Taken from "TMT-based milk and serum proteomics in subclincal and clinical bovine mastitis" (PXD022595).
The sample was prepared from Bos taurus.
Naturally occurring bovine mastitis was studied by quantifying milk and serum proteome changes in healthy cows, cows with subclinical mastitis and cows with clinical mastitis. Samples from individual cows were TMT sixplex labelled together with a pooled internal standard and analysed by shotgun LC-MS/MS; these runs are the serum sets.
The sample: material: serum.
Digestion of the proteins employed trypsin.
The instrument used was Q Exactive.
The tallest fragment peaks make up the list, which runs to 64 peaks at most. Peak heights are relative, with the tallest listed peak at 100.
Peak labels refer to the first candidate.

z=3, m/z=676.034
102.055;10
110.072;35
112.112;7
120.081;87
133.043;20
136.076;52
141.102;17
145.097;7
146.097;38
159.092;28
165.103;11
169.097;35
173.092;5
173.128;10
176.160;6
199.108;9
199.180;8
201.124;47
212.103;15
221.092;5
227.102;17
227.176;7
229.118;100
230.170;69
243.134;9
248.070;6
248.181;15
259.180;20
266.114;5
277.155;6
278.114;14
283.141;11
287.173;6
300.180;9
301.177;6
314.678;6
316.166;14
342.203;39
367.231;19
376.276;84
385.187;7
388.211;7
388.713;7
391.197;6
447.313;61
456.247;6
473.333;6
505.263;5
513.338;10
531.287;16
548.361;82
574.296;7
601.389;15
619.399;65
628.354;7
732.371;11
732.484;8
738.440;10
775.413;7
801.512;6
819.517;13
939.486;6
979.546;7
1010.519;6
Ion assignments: {"Imm-E": 102.055, "Imm-F": 120.081, "Imm-C(cam)": 133.043, "Imm-Y": 136.076, "int. PA-28": 141.102, "int. AT-28": 145.097, "int. PA": 169.097, "int. AT": 173.092, "int. LL-28": 199.180, "a2": 201.124, "int. NP": 212.103, "int. LL": 227.176, "b2": 229.118, "tag ion": 230.170, "int. EL": 243.134, "int. C[+57.0215]S": 248.070, "int. LY": 277.155, "int. YN": 278.114, "int. NPA": 283.141, "int. PAF": 316.166, "b3": 342.203, "y1": 376.276, "int. LYN": 391.197, "y2": 447.313, "y3": 548.361, "y4-18": 601.389, "y4": 619.399, "y5": 732.484, "y6": 819.517, "y7": 979.546}
Rank 1: VELLYNPAFC[+57.0215]SLATAK[+229.1629]
Confidence: very strong, 99%
Calculated mass: 2025.0808 Da; Share of listed intensity explained: 71%; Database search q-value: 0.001; Species: Bos taurus; Precursor neutral mass: 2025.080 Da; Order not fixed by the main ion series: V1-E2, L4-F9